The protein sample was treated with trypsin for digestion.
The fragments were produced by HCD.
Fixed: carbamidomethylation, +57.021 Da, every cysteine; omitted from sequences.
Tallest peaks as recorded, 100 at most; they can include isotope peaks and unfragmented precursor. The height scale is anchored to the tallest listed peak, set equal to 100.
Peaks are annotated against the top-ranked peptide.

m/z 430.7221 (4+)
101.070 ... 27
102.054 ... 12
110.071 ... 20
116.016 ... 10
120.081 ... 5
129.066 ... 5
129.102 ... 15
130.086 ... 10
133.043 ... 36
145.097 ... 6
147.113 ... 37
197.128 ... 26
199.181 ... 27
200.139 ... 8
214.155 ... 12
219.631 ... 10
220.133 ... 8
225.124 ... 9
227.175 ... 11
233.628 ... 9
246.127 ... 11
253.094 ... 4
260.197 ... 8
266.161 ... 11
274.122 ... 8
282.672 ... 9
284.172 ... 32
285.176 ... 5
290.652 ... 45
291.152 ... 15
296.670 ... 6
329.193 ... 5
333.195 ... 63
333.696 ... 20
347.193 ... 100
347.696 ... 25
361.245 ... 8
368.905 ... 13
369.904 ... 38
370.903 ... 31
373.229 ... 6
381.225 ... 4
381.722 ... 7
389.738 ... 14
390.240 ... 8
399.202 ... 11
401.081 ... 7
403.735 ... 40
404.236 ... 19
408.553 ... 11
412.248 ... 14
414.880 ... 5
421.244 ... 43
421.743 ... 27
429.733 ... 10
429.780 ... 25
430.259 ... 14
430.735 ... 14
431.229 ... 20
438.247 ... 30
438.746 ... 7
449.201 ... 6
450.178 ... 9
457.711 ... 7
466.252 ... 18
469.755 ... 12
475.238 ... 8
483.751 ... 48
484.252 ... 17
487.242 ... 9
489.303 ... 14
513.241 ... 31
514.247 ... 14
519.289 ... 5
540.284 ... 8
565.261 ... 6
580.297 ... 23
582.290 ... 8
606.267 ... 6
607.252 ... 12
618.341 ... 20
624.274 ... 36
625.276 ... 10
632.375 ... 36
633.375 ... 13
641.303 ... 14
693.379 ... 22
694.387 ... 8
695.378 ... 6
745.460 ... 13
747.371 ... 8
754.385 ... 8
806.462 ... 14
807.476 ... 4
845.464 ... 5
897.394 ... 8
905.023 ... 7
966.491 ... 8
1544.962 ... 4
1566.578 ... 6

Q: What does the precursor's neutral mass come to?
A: 1718.859 Da, from (m/z − 1.00728) × 4.

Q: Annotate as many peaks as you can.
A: 147.113: y1 +K | 284.172: y2 +H | 399.202: y3 +D | 513.241: y4 +N | 641.303: y5 +Q | 754.385: y6 +L | 457.711: y7++ +C | 329.193: b3 +TAR | 466.252: b4 +H | 233.628: b4++ | 580.297: b5 +N | 290.652: b5++ | 693.379: b6 +I | 347.193: b6++ | 806.462: b7 +I | 403.735: b7++ | 966.491: b8 +C | 483.751: b8++ | 129.102: y1-H2O | 130.086: y1-NH3 | 266.161: y2-H2O | 624.274: y5-NH3 | 897.394: y7-NH3 | 449.201: y7-NH3++ | 475.238: b8-NH3++ | 145.097: a2 | 199.181: internal-II-CO | 227.175: internal-II | 246.127: internal-IC-CO | 253.094: internal-DH | 274.122: internal-IC | 101.070: imm(Q) | 110.071: imm(H) | 133.043: imm(C(cam)) | 285.176: y2 iso1 | 291.152: b5++ iso1 | 347.696: b6++ iso1 | 404.236: b7++ iso1 | 484.252: b8++ iso1 | 514.247: y4 iso1 | 625.276: y5-NH3 iso1 | 694.387: b6 iso1

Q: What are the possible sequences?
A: TARHNIICLQNDHK (99%)

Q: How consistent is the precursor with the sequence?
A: Theory gives m/z 430.7231; the error is then -2.4 ppm.

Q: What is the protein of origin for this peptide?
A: 26S proteasome non-ATPase regulatory subunit 9 (PSMD9, O00233), residues 74 to 87.